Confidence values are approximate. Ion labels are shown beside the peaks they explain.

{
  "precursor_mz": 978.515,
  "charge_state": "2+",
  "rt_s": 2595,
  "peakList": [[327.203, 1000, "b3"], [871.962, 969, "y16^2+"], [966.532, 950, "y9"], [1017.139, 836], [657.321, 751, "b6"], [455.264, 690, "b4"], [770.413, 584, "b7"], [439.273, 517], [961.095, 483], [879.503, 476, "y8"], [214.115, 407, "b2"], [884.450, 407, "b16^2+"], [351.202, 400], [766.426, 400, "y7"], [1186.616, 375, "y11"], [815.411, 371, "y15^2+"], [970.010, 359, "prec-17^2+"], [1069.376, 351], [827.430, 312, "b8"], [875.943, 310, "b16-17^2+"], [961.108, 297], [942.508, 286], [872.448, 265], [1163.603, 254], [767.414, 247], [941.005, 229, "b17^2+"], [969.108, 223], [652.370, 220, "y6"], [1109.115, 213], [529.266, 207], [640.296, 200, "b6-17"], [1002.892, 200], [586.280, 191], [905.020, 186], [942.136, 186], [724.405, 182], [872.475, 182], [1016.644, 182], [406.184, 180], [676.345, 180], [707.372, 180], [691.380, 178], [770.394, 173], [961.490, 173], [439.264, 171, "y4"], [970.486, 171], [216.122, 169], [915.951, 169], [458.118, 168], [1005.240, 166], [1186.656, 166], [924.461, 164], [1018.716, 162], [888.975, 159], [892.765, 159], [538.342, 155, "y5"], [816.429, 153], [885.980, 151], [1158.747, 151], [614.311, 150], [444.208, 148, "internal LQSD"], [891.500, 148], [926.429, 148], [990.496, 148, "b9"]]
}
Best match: NVLQSDLGYSLNNVHLIG
Confidence in the match: confident
PTMs: none
Formula: C86H138N24O28
Calculated mass: 1955.0112 Da
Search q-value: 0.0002
Protein: Pancreatic triacylglycerol lipase (Pnlip, Q6P8U6)
Residues: 150-167
Organism: Mus musculus

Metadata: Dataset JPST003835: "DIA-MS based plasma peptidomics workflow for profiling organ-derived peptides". Organism of origin: Mus musculus. Data were acquired on peptides that had not been treated with a protease. Acquisition instrument: timsTOF HT.